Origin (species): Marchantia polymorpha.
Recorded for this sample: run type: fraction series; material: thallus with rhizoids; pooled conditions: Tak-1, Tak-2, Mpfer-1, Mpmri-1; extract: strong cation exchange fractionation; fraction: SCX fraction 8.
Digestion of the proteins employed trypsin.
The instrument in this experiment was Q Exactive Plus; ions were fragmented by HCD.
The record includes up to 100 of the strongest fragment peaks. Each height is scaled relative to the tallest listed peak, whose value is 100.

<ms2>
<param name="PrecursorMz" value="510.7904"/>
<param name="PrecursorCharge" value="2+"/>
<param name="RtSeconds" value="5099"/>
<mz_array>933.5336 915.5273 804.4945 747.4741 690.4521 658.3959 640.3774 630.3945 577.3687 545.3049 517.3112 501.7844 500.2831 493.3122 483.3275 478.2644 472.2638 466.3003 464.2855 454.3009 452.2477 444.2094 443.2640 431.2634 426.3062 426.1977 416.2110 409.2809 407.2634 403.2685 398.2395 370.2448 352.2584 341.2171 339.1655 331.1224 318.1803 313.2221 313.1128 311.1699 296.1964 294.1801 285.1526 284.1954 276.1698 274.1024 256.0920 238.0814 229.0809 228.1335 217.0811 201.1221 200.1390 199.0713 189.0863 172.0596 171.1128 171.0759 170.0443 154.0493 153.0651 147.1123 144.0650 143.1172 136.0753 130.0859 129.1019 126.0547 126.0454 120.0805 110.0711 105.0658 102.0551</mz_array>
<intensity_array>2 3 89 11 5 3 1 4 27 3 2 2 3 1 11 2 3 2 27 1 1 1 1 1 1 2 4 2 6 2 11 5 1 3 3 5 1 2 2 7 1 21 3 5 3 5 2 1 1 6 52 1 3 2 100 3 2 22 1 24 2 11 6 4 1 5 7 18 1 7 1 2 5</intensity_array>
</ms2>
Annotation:
- y1 +K, 147.1123
- y2 +F, 294.1801
- y3 +L, 407.2634
- y4 +G, 464.2855
- y5 +L, 577.3687
- y6 +I, 690.4521
- y7 +G, 747.4741
- y8 +G, 804.4945
- y9 +E, 933.5336
- b2 +SE, 217.0811
- b3 +G, 274.1024
- b4 +G, 331.1224
- b5 +I, 444.2094
- y1-H2O, 129.1019
- y1-NH3, 130.0859
- y2-H2O, 276.1698
- y9-H2O, 915.5273
- b2-H2O, 199.0713
- b3-H2O, 256.0920
- b4-H2O, 313.1128
- b5-H2O, 426.1977
- a2, 189.0863
- a5, 416.2110
- precursor-H2O^2+, 501.7844
- int. GI-CO, 143.1172
- int. GI, 171.1128
- int. GGI, 228.1335
- int. GIL, 284.1954
- int. GLF, 318.1803
- int. GGIL, 341.2171
- int. LGLF, 431.2634
- immonium E, 102.0551
- immonium F, 120.0805
Suggested sequence: SEGGILGLFK (confidence 99%)
Modified residues: none; Formula: C47H77N11O14; Calculated monoisotopic mass: 1019.5651 Da; Mass error: +1.1 ppm; Matched intensity: 72%; Bonds covered: 9 of 9; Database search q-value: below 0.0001; Neutral mass: 1019.566 Da; Order taken from the database: none